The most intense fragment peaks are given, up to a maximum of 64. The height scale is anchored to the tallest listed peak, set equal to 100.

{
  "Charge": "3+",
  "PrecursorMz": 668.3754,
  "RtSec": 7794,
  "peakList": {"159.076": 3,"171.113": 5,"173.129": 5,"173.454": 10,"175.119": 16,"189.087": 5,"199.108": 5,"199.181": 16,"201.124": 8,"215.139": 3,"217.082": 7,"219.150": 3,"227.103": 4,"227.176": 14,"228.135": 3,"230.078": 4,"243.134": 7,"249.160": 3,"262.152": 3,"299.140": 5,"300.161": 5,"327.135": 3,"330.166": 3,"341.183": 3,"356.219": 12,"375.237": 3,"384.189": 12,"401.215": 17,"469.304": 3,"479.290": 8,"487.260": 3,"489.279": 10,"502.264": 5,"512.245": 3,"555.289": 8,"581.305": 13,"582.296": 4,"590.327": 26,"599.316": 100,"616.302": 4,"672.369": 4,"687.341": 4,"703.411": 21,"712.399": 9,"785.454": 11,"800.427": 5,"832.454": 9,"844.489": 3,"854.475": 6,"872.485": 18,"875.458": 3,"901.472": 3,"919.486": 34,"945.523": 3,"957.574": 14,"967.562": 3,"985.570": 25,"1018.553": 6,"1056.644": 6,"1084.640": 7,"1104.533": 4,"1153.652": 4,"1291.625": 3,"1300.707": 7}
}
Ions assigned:
173.129 a(2)
175.119 y(1)
201.124 b(2)
262.152 y(2)
330.166 int SEL
375.237 y(3)
489.279 y(4)
590.327 y(5)
703.411 y(6)
785.454 b(7)
832.454 y(7)
844.489 a(8)
854.475 b(8)-H2O
872.485 b(8)
901.472 y(8)-H2O
919.486 y(8)
945.523 y(17)²⁺
957.574 a(9)
967.562 b(9)-H2O
985.570 b(9)
1018.553 y(9)
1056.644 a(10)
1084.640 b(10)
1153.652 b(11)-H2O
1300.707 b(12)
Proposed sequence: LSSLRLDSLVSELTNLSR
Probability correct: 99%
Modified residues: none; Formula: C85H151N25O30; Precursor mass error: -0.7 ppm; Explained intensity: 43%; Bond coverage: 13 of 17; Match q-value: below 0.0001; Organism: Fusobacterium nucleatum; Observed mass: 2002.104 Da; Residues whose order the peaks leave open: S3-D7
Further peaks fit a co-eluting peptide: ILELMEAVDNYIPTPER/3 at m/z 668.34, with b(2) 227.176, b(3) 356.219, y(3) 401.215, b(4) 469.304, y(4) 502.264, y(5) 599.316, y(6) 712.399, b(7) 800.427, y(9) 1104.533, b(11) 1291.625

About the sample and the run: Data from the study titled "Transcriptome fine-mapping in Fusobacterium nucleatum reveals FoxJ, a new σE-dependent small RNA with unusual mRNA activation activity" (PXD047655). Species sampled: Fusobacterium nucleatum subsp. nucleatum ATCC 23726. Recorded for this sample: strain: ATCC 23726; material: cells; genome: NZ_CP028109.1. Peptides were generated by digestion with trypsin. MS instrument: Orbitrap Fusion | fragmentation: HCD.